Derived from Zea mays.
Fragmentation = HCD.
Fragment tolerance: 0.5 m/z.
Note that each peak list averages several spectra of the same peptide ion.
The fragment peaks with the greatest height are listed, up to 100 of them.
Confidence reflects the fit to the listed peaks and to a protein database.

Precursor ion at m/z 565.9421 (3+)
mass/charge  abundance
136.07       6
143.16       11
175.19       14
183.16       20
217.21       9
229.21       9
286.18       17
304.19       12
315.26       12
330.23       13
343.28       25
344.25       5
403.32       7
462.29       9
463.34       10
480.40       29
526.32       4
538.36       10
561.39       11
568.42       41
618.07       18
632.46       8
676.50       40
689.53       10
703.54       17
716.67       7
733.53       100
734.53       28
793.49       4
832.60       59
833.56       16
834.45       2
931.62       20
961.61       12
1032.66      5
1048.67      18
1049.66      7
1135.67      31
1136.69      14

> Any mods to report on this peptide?
No, there is none to report.

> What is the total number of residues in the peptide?
16 residues in total.

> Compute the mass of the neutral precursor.
Evaluating 3 × (m/z − 1.00728) gives 1694.804 Da.

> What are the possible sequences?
{"DMTNVSSEVGPVHAPR": 0.99}

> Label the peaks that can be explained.
175.19 = y1; 229.21 = b2-H2O; 330.23 = b3-H2O; 343.28 = y3; 462.29 = b4; 463.34 = y4-NH3; 480.40 = y4; 561.39 = b5 or y5-H2O; 568.42 = y11^2; 618.07 = y12^2; 676.50 = y6; 733.53 = y7; 734.53 = y7 iso1; 832.60 = y8; 833.56 = y8 iso1; 961.61 = y9; 1048.67 = y10; 1049.66 = y10 iso1; 1135.67 = y11; 1136.69 = y11 iso1

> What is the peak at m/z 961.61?
At m/z 961.61: y9, corresponding to the last 9 residues (EVGPVHAPR), charge 1+.

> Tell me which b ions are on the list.
b4.

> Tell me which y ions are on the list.
y1, y3, y4, y6, y7, y8, y9, y10, y11 and y12.